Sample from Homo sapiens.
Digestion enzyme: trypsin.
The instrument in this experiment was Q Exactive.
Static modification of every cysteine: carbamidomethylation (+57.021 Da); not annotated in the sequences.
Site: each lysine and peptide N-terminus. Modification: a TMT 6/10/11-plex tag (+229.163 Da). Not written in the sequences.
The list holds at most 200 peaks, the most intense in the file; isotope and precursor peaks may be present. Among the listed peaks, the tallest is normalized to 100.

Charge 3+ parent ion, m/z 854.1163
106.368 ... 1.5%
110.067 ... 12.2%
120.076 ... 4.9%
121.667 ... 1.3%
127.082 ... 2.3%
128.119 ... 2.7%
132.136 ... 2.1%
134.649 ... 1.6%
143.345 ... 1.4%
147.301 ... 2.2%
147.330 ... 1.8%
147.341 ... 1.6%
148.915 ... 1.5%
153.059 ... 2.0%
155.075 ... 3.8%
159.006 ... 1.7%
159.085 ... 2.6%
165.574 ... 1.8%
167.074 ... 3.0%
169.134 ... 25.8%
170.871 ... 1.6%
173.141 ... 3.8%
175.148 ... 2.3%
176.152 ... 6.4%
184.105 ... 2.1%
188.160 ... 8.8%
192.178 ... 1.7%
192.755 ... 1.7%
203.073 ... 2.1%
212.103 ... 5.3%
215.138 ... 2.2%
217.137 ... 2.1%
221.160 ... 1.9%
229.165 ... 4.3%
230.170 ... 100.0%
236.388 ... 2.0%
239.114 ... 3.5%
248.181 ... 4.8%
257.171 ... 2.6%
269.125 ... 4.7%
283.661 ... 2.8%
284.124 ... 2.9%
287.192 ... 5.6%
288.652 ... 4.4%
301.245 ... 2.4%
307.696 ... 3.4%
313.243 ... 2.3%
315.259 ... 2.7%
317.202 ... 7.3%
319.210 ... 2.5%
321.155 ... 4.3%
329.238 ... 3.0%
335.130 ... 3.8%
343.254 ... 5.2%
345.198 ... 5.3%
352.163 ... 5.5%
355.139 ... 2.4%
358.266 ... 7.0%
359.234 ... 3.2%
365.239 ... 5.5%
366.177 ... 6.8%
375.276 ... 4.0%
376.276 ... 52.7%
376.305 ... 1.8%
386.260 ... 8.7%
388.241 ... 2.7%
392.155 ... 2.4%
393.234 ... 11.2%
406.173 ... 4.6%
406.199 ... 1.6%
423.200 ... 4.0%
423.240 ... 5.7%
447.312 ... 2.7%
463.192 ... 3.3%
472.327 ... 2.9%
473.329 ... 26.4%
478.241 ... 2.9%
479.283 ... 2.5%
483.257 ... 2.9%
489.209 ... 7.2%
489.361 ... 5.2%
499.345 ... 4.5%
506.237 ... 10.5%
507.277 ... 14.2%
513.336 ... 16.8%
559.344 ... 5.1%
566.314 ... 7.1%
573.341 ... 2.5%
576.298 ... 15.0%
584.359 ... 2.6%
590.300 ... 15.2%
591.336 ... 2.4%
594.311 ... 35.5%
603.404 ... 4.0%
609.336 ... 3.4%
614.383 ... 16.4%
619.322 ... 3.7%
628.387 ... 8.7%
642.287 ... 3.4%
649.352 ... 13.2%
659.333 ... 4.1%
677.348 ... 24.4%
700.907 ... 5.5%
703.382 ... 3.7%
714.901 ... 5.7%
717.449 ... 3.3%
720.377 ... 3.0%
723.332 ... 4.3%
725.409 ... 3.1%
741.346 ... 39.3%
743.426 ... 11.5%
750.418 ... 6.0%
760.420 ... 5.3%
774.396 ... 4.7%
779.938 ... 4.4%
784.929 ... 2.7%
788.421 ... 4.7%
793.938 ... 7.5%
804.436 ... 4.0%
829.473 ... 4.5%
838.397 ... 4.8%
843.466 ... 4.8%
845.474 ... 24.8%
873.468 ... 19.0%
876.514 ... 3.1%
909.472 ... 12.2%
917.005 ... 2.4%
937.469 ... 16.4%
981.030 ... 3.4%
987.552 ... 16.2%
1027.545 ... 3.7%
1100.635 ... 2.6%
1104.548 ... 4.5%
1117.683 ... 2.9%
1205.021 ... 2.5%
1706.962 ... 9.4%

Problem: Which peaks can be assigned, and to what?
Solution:
230.17,cleaved tag
257.17,y2 2+
269.13,int GPN
307.70,y3 2+
358.27,y1-H2O
365.24,a1
366.18,int PGPN
376.28,y1
393.23,b1
423.20,int PGPNG
479.28,a2
483.26,int PNGTI
507.28,b2
513.34,y2
566.31,a3
576.30,b3-H2O
594.31,b3
614.38,y3
677.35,b4-CH4SO
723.33,b4-H2O
725.41,y4-H2O
741.35,b4
743.43,y4
774.40,b5-CH4SO
838.40,b5
873.47,b6-CH4SO
909.47,a6
937.47,b6
987.55,y6
1027.55,y17 2+
1100.64,y7

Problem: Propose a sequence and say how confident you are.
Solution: YNSM[Oxidation]PVPGPNGTILMETHK
How sure: 0.99
Alternatives: none in contention

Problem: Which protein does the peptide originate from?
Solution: High affinity copper uptake protein 1 (SLC31A1, O15431), residues 103 to 121.